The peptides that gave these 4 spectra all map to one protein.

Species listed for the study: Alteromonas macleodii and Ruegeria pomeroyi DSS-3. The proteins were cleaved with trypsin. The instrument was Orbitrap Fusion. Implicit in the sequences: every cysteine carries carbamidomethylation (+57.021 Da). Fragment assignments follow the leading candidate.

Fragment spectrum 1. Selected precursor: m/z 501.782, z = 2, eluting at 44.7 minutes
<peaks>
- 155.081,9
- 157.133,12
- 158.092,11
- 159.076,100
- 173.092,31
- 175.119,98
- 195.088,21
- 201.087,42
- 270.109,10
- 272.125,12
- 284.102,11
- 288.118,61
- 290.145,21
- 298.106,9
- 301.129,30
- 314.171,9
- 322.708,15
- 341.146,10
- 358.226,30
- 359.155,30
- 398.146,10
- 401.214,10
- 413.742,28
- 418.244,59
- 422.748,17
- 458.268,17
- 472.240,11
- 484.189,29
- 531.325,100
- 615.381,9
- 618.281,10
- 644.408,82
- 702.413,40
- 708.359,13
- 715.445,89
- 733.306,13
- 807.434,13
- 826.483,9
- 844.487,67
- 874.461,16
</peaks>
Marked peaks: 175.12 y1+ +R | 290.15 y2+ +D | 418.24 y3+ +K | 531.33 y4+ +I | 644.41 y5+ +L | 322.71 y5++ | 715.45 y6+ +A | 358.23 y6++ | 844.49 y7+ +E | 422.75 y7++ | 458.27 y8++ +A | 159.08 b2+ +SA | 288.12 b3+ +E | 359.16 b4+ +A | 472.24 b5+ +L | 158.09 y1-NH3+ | 401.21 y3-NH3+ | 826.48 y7-H2O+ | 413.74 y7-H2O++ | 270.11 b3-H2O+ | 341.15 b4-H2O+ | 173.09 int(AE-CO) | 201.09 int(AE) | 272.13 int(AEA) | 314.17 int(EAL)
Candidate peptides:
  SAEALIKDR: 0.99

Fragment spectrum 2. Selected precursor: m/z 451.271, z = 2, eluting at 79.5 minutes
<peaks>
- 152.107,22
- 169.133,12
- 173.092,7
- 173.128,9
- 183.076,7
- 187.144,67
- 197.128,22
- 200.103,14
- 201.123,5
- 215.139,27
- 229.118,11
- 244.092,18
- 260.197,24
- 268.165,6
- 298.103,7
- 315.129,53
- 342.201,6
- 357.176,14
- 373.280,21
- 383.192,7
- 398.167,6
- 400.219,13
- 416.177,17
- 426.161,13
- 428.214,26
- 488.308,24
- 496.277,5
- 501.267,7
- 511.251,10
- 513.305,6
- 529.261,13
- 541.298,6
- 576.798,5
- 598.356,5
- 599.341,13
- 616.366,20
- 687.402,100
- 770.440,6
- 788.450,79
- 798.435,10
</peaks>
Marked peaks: 260.20 y2+ +LK | 373.28 y3+ +L | 488.31 y4+ +D | 616.37 y5+ +Q | 687.40 y6+ +A | 788.45 y7+ +T | 215.14 b2+ +LT | 529.26 b5+ +AQD | 598.36 y5-H2O+ | 599.34 y5-NH3+ | 770.44 y7-H2O+ | 197.13 b2-H2O+ | 268.17 b3-H2O+ | 511.25 b5-H2O+ | 187.14 a2+ | 501.27 a5+ | 173.09 int(TA) | 200.10 int(AQ) | 201.12 int(DL-CO) | 229.12 int(DL) | 244.09 int(QD) | 315.13 int(AQD) | 342.20 int(DLL) | 357.18 int(QDL) | 416.18 int(TAQD) | 428.21 int(AQDL)
Candidate peptides:
  LTAQDLLK: 0.99

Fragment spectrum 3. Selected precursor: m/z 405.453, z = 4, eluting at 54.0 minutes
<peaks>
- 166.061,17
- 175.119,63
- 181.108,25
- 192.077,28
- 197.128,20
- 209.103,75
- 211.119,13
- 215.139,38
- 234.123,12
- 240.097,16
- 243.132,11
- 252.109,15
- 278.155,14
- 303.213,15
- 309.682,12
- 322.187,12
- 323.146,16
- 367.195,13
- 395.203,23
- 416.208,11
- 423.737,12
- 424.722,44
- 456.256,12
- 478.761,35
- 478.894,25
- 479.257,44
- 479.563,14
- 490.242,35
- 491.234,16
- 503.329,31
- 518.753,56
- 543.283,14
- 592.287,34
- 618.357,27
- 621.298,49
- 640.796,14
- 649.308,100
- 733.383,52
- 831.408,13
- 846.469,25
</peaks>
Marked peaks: 175.12 y1+ +R | 395.20 y3+ +GY | 621.30 y5+ +PE | 424.72 y7++ +AR | 490.24 y8++ +M | 518.75 y9++ +G | 592.29 y10++ +F | 649.31 y11++ +N | 478.89 y12+++ +H | 322.19 b3+ +IAH | 831.41 y7-NH3+ | 416.21 y7-NH3++ | 640.80 y11-NH3++ | 181.11 int(AH-CO) | 209.10 int(AH) | 252.11 int(HN) | 323.15 int(AHN)
Candidate peptides:
  IAHNFGMARPEGYR: 0.99

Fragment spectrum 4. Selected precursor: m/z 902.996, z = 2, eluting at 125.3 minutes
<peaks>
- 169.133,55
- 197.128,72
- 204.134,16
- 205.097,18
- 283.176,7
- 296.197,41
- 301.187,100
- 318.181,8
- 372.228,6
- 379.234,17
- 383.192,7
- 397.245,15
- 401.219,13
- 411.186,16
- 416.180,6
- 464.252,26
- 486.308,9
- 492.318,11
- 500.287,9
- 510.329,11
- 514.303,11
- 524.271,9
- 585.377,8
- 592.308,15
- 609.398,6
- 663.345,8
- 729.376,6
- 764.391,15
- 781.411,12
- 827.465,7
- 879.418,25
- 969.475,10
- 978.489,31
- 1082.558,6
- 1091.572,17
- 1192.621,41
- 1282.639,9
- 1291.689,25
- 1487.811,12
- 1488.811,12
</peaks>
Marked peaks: 204.13 y2+ +GK | 301.19 y3+ +P | 464.25 y4+ +Y | 592.31 y6+ +GA | 663.35 y7+ +A | 764.39 y8+ +T | 879.42 y9+ +D | 978.49 y10+ +V | 1091.57 y11+ +L | 1192.62 y12+ +T | 1291.69 y13+ +V | 1487.81 y15+ +PV | 205.10 b2+ +FG | 318.18 b3+ +L | 514.30 b5+ +PV | 283.18 y3-H2O+ | 486.31 a5+ | 169.13 int(PV-CO) | 197.13 int(PV) | 296.20 int(PVV) | 397.25 int(PVVT) | 510.33 int(PVVTL) | 609.40 int(PVVTLV) | 1488.81 y15+ isotope
Candidate peptides:
  FGLPVVTLVDTAGAYPGK: 0.99

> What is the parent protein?
Acetyl-coenzyme A carboxylase carboxyl transferase subunit alpha (accA, Q5LME7, Ruegeria pomeroyi).

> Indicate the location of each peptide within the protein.
IAHNFGMARPEGYR (125-138), FGLPVVTLVDTAGAYPGK (150-167), LTAQDLLK (250-257), SAEALIKDR (298-306).

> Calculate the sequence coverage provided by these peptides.
49 of its 320 residues (15%).